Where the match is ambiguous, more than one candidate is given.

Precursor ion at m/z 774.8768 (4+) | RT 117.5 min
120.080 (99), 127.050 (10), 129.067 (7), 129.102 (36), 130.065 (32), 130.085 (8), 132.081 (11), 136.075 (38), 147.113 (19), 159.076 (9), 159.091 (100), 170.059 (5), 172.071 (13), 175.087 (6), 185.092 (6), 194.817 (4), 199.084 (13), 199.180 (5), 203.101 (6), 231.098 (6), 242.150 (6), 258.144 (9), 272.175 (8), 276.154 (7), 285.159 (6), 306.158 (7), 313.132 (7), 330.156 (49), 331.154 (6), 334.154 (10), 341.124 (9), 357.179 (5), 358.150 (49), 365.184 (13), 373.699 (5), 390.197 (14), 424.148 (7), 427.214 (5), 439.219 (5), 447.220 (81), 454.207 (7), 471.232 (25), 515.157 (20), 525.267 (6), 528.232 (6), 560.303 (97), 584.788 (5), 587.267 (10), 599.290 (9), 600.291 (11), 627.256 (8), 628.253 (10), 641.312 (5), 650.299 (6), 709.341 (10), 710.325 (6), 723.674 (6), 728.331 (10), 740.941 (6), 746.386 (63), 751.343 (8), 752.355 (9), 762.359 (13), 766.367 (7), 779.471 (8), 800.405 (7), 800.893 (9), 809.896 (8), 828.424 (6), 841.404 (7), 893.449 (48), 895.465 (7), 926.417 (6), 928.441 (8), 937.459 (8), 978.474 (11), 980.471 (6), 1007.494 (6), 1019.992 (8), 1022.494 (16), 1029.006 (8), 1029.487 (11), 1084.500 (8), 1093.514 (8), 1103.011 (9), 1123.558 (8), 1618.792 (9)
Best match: (+57.02)-NWIQYKEGFGHLSPTGTTEFWLGNEK (0.90)
PTMs: carbamidomethylation on the N-terminus
Formula: C143H202N36O42
Intensity explained: 74%
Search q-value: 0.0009
Source protein: Fibrinogen gamma chain (FGG, P02679)
Location: 233-258
Order not fixed by the main ion series: K6-F9, G10-H11, L12-T15, G16-T17
Peak identities: 120.080 [F immonium], 129.102 [y1-H2O], 130.085 [y1-NH3], 136.075 [Y immonium], 147.113 [y1], 159.076 [internal TG], 159.091 [W immonium], 172.071 [b1], 185.092 [internal SP], 203.101 [internal TT], 231.098 [internal TE], 242.150 [internal IQ], 258.144 [y2-H2O], 276.154 [y2], 306.158 [internal FW-CO], 330.156 [a2], 334.154 [internal FW], 341.124 [b2-NH3], 357.179 [internal PTGT], 358.150 [b2], 365.184 [y6-NH3(2+)], 373.699 [y6(2+)], 390.197 [y3], 447.220 [y4], 454.207 [b3-NH3], 471.232 [b3], 560.303 [y5], 587.267 [internal PTGTTE], 599.290 [b4], 641.312 [y11(2+)], 709.341 [b11(2+)], 746.386 [y6], 762.359 [b5], 800.405 [b13-H2O(2+)], 800.893 [b13-NH3(2+)], 893.449 [y7], 928.441 [b16-NH3(2+)], 937.459 [y17(2+)], 978.474 [b17-H2O(2+)], 1022.494 [y8], 1029.006 [b18-H2O(2+)], 1029.487 [b18-NH3(2+)], 1093.514 [b19-H2O(2+)], 1123.558 [y9]

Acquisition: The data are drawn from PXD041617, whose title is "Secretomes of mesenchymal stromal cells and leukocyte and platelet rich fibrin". Sample organism: Homo sapiens. Conditions of this sample: material: L-PRF conditioned medium; extract: conditioned medium, 3 kDa ultrafiltration. The protease used was trypsin. Fragment spectra were generated by HCD and measured on LTQ Orbitrap Elite.